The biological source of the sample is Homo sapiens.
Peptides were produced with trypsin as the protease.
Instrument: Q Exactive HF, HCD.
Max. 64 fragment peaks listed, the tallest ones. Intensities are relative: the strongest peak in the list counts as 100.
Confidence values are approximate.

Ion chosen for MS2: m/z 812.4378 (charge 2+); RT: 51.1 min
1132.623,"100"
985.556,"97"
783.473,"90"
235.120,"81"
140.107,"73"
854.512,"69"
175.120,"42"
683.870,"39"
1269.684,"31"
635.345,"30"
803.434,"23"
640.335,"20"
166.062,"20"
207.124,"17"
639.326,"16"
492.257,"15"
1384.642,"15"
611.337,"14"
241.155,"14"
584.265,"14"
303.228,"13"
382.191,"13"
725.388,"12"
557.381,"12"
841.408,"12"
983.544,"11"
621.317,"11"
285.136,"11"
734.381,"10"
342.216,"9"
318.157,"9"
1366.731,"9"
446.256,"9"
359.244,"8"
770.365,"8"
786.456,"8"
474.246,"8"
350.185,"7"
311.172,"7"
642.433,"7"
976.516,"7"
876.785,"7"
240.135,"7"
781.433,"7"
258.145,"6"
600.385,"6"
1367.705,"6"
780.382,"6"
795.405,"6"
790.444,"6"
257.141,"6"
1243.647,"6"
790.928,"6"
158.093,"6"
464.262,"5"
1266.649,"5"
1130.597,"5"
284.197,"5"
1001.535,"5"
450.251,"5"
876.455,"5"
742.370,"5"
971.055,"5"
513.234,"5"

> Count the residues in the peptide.
14 residues in total.

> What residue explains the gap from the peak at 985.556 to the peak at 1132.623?
They sit 147.067 apart, and that matches phenylalanine (F) (residue mass 147.068).

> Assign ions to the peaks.
y1	175.120
y2	359.244
y4	557.381
y6	783.473
y7	854.512
y8	985.556
y9	1132.623
y10	1269.684
y10^2	635.345
y11	1366.731
y11^2	683.870
b3	258.145
b5	492.257
b6	639.326
b7	770.365
b8	841.408
b13^2	725.388
y1-17	158.093
y2-17	342.216
b3-18	240.135
b5-18	474.246
b6-18	621.317
a5	464.262
a7	742.370
p-18^2	803.434
internal PH-28	207.124
internal PH	235.120
internal HF-28	257.141
internal VK(prop)	284.197
internal HF	285.136
internal PHF	382.191
internal PHFMA	584.265

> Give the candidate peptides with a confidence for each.
1. VGTPHFMAPEVVK(prop)R (0.90)

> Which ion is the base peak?
At m/z 1132.623 the ion is y9, which denotes the last 9 residues (FMAPEVVKR), charge 1+.